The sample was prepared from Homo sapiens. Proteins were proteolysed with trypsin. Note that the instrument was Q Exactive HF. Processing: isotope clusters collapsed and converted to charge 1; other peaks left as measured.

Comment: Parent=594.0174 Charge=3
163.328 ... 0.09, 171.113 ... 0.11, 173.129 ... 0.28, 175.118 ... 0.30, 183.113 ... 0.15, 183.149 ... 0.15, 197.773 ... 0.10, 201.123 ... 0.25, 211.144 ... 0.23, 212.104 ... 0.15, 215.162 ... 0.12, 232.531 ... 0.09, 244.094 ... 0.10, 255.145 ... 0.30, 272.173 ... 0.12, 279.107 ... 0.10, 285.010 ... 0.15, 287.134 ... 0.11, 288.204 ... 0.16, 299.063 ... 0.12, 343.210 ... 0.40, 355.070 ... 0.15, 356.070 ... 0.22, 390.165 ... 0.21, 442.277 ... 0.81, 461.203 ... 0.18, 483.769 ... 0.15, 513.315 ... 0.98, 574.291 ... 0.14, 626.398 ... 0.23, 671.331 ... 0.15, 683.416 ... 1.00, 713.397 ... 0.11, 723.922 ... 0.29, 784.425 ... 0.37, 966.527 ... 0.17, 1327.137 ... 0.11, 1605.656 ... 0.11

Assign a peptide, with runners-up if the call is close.
LPIPEYALSLGLAVAPR, confident

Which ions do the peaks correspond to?
m/z 171.113: int. LG
m/z 173.129: int. LS-28
m/z 175.118: y1
m/z 183.113: int. LS-18
m/z 183.149: a2
m/z 201.123: int. LS
m/z 211.144: b2
m/z 255.145: y2-17
m/z 272.173: y2
m/z 343.210: y3
m/z 390.165: int. PEY
m/z 442.277: y4
m/z 461.203: int. PEYA
m/z 513.315: y5
m/z 574.291: int. PEYAL
m/z 626.398: y6
m/z 683.416: y7
m/z 713.397: b6
m/z 784.425: b7
m/z 966.527: b9-18

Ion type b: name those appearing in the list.
b2, b6 and b7.

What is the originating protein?
Probable ATP-dependent RNA helicase DDX10 (DDX10, Q13206), residues 493 to 509.

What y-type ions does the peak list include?
y1, y2, y3, y4, y5, y6 and y7.

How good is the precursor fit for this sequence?
Error in ppm: +0.5 (calculated m/z 594.0171).